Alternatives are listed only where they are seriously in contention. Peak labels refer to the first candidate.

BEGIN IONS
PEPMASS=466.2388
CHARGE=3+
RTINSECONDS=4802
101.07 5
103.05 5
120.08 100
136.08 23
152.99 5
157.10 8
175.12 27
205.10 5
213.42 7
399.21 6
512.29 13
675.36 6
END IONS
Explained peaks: 175.12 y1 +R, 399.21 y3 +SH, 512.29 y4 +I, 675.36 y5 +Y, 205.10 b2 +FG, 120.08 imm(F), 136.08 imm(Y)
Peptide: FGAADFLYISHR
Estimated confidence: 0.90
Other contenders: n/a
Modified residues: none; Precursor mass error: +0.7 ppm; Matched intensity: 86%; Backbone bonds with an ion: 5 of 11; Source protein: (2Fe-2S)-binding protein (NS220_00315, A0A147F1M7); Protein positions: 48-59; Precursor neutral mass: 1395.695 Da

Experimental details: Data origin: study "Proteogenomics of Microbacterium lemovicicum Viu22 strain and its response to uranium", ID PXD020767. The sample material stems from Microbacterium sp. LEw-1055. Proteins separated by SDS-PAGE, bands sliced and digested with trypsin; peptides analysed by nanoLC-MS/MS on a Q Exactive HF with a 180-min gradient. Recorded for this sample: strain: Viu22. Proteins were proteolysed with trypsin. Mass spectrometer used: Q Exactive HF.